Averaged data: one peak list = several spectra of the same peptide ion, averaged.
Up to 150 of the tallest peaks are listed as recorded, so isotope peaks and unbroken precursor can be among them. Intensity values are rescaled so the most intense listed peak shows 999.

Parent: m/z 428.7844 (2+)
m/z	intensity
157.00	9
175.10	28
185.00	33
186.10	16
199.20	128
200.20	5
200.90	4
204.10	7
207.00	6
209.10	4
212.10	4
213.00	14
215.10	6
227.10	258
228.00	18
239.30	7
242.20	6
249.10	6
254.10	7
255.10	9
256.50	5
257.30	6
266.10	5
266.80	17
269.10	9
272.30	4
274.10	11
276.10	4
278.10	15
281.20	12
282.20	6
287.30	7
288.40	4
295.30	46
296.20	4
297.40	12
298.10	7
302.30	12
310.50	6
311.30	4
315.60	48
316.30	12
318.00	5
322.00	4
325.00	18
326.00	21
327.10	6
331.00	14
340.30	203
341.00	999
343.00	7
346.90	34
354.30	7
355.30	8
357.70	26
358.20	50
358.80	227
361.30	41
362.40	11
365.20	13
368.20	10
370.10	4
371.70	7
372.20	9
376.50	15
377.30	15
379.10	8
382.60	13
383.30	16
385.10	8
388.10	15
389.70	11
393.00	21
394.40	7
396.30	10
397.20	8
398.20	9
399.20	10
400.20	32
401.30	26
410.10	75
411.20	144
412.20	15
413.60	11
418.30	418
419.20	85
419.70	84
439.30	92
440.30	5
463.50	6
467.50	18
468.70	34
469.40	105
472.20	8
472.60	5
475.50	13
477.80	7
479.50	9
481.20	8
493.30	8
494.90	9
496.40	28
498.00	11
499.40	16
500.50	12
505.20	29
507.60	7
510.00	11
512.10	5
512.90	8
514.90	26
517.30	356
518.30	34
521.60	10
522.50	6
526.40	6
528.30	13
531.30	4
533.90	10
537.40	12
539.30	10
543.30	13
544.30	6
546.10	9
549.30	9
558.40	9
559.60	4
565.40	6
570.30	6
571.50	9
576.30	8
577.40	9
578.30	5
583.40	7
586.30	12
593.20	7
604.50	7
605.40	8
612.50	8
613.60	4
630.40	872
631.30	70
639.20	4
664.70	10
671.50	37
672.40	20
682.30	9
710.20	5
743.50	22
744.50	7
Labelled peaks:
* 175.10 = y1
* 361.30 = y3
* 418.30 = y4
* 517.30 = y5
* 630.40 = y6
* 743.50 = y7
* 227.10 = b2
* 340.30 = b3
* 439.30 = b4
* 496.40 = b5
* 400.20 = y4-H2O
* 199.20 = a2
* 419.70 = precursor-H2O 2+
* 362.40 = y3 M+1
* 419.20 = y4 M+1
* 440.30 = b4 M+1
* 518.30 = y5 M+1
* 631.30 = y6 M+1
* 744.50 = y7 M+1
Proposed peptide: LLLVGSVR
Confidence: 0.99
Molecular formula: C39H73N11O10
Calculated monoisotopic mass: 855.5542 Da
Backbone bonds with an ion: 6 of 7
Protein match: GDP-Man:Man(3)GlcNAc(2)-PP-Dol alpha-1,2-mannosyltransferase (alg11, O74878)
Position in protein: 312-319
Species: Schizosaccharomyces pombe

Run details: The sample was sourced from Schizosaccharomyces pombe. These are CID spectra. The fragment scans are low resolution (about ±0.5 m/z).